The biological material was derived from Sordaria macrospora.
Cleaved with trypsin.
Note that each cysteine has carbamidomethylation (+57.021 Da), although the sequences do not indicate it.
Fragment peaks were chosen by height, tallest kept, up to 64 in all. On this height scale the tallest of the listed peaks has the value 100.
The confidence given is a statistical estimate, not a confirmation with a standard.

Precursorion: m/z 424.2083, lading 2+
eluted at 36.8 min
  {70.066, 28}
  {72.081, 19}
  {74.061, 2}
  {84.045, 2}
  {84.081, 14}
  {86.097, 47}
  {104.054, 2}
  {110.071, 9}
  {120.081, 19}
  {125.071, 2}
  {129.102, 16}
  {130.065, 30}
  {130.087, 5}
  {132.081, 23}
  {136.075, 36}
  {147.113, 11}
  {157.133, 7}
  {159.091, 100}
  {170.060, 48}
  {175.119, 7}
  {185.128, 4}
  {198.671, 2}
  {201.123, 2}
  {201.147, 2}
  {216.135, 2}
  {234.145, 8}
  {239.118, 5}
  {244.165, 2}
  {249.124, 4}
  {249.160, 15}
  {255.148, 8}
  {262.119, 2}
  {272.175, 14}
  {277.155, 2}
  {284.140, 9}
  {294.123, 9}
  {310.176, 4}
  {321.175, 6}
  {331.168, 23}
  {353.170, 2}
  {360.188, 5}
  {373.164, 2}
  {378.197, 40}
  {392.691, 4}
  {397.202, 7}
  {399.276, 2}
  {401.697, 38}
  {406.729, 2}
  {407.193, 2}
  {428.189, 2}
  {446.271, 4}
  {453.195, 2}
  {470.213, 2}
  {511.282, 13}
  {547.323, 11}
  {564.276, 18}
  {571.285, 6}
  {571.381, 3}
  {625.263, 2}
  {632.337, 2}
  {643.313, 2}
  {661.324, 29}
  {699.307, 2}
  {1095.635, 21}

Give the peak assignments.
147.113: y1+; 234.145: y2+; 321.175: y3+; 378.197: y4+; 564.276: y5+; 661.324: y6+; 331.168: y6++; 284.140: b2+; 470.213: b3+; 129.102: y1-H2O+; 130.087: y1-NH3+; 216.135: y2-H2O+; 360.188: y4-H2O+; 643.313: y6-H2O+; 428.189: int(PWGS); 70.066: Imm-P; 84.081: Imm-K-NH3; 159.091: Imm-W

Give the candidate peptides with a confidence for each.
WPWGSSK
Match probability: 0.99

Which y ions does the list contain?
y1, y2, y3, y4, y5 and y6.

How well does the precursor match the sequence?
Theory gives m/z 424.2085; the error is then -0.5 ppm.

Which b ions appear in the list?
b2 and b3.